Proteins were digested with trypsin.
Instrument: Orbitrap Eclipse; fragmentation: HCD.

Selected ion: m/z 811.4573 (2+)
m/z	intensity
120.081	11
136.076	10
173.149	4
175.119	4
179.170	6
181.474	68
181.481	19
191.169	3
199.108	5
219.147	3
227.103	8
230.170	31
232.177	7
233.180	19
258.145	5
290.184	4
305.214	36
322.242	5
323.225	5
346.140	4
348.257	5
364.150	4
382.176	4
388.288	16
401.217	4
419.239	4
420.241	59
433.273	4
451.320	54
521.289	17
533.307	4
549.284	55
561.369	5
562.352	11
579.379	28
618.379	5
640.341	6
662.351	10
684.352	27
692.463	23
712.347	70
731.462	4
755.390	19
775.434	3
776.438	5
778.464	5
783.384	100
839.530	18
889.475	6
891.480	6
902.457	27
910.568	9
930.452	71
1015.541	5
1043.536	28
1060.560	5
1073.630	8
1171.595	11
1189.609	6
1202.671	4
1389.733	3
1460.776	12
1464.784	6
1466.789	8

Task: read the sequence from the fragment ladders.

For the precursor at m/z 811.4573 in charge state 2+, the neutral mass is 1620.900 Da.

Beginning at water plus a proton (19.018), read the y ions from the C-terminus:
y1 451.320: +432.302 = K(+304.21)
y2 579.379: +128.059 = Q
y3 692.463: +113.084 = L/I
y4 839.530: +147.067 = F
y5 910.568: +71.038 = A
y6 1073.630: +163.062 = Y
y7 1202.671: +129.041 = E
Subtracting the last y ion from MH+: 419.24 = D with the terminal +304.21

b ladder as read from the N-terminus, with a proton (1.007) as the base:
b1 420.241: +419.234 = D with the terminal +304.21
b2 549.284: +129.043 = E
b3 712.347: +163.063 = Y
b4 783.384: +71.037 = A
b5 930.452: +147.068 = F
b6 1043.536: +113.084 = L/I
b7 1171.595: +128.059 = Q
Last b -> MH+ - H2O (whole peptide): 432.30 = K(+304.21)

The spectrum matches (tmtpro)-DEYAFLQK(tmtpro), whose calculated mass is 1620.901 Da. Telling L from I takes more than these masses.

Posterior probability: 0.99
Marked peaks: Imm-F (120.081); Imm-Y (136.076); whole tag (305.214); internal EYA-H2O (346.140); internal EYA (364.150); internal YAF (382.176); b1 (420.241); y1 (451.320); a2 (521.289); b2 (549.284); y2-H2O (561.369); y2-NH3 (562.352); y2 (579.379); a3 (684.352); y3 (692.463); b3 (712.347); a4 (755.390); b4 (783.384); y4 (839.530); a5 (902.457); y5 (910.568); b5 (930.452); a6 (1015.541); b6 (1043.536); y6 (1073.630); b7 (1171.595); y7 (1202.671)